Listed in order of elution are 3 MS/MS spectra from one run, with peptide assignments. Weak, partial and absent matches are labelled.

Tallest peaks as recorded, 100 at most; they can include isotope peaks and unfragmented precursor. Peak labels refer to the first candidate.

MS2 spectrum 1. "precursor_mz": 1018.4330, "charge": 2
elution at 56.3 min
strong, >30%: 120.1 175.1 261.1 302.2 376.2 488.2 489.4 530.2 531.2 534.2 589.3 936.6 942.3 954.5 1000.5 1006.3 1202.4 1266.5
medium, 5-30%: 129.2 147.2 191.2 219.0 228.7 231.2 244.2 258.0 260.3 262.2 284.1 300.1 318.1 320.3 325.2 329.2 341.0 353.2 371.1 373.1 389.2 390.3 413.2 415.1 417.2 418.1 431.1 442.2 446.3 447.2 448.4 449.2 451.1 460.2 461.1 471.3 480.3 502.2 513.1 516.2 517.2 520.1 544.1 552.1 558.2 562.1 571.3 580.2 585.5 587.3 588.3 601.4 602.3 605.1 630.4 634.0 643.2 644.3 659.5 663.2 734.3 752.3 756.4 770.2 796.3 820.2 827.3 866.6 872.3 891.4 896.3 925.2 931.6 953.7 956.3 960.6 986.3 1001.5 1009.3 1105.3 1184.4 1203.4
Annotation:
  147.2 y1
  191.2 a2
  219.0 b2
  261.1 y2
  302.2 b3-H2O
  376.2 y3
  431.1 b4-H2O
  447.2 y4
  449.2 b4
  502.2 b5-H2O
  520.1 b5
  562.1 y5
  589.3 b6-H2O
  634.0 y11^2+
  752.3 b7-H2O
  770.2 b7
  796.3 y7
  925.2 y8
  1009.3 prec-H2O^2+
  1266.5 y11
Likeliest peptide: FATEASYPPFESM[Oxidation]DAN[Deamidated]NK (prob. 75%); FATEASYPPFESM[Oxidation]DANN[Deamidated]K (prob. 20%)
The doubt is over which residue is modified.

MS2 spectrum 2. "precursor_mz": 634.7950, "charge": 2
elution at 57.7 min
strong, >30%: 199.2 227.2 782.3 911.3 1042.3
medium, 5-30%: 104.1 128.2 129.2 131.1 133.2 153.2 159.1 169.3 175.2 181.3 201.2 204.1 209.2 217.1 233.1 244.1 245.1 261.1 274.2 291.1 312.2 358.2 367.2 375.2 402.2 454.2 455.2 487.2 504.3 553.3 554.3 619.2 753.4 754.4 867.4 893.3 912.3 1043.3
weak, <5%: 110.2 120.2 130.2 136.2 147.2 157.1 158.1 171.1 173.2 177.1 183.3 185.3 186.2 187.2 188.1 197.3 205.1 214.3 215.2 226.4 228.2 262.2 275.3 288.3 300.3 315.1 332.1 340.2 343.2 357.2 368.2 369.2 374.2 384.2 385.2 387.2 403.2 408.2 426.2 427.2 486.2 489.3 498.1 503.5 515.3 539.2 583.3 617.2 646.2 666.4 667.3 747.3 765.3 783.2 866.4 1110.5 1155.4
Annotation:
  104.1 immonium M
  157.1 y1-H2O
  175.2 y1
  199.2 a2
  209.2 b2-H2O
  227.2 b2
  288.3 y2
  340.2 b3-H2O
  357.2 y3-H2O
  358.2 b3
  375.2 y3
  486.2 y4-H2O
  504.3 y4
  619.2 y5
  747.3 b6-H2O
  782.3 y6
  783.2 y6 M+1
  893.3 y7-H2O
  911.3 y7
  912.3 y7 M+1
  1042.3 y8
  1043.3 y8 M+1
  1155.4 y9
Likeliest peptide: [Acetyl]-ALMEYDESLR (prob. 80%)

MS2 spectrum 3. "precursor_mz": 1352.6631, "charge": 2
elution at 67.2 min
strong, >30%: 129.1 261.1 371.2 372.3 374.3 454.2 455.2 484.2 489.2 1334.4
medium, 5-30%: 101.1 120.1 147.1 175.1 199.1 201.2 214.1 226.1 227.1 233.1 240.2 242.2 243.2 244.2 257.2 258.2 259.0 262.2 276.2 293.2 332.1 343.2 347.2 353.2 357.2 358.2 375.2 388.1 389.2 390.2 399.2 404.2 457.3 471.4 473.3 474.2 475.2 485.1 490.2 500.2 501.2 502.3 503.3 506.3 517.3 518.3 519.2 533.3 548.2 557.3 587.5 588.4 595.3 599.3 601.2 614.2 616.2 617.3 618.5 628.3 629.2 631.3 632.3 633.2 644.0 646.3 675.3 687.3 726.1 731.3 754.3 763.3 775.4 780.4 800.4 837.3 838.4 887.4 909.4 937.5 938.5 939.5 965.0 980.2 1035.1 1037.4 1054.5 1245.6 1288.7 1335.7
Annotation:
  120.1 immonium F
  129.1 y1-H2O
  147.1 y1
  243.2 b2
  261.1 y2
  343.2 a3
  353.2 b3-H2O
  357.2 y3-NH3
  371.2 b3
  374.3 y3
  484.2 b4
  489.2 y4
  490.2 y4 M+1
  614.2 b5-NH3
  617.3 y5
  631.3 b5
  763.3 y6-NH3
  780.4 y6
  837.3 y7
  887.4 b7
  938.5 y8
  939.5 y8 M+1
Likeliest peptide: IEQLFQQPHDGVTGVDTGYQDLNK as its M+2 isotope (prob. 98%)

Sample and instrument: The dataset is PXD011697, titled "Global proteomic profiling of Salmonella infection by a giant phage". The sample material stems from Salmonella phage SPN3US. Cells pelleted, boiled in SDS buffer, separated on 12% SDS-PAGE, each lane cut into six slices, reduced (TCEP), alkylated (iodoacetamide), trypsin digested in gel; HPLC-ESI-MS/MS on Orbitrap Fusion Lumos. Experimental condition: material: cells; medium: M9CA medium with glucose. Digest: trypsin. Spectra were acquired on Orbitrap Fusion Lumos. Fragment tolerance: 0.5 m/z.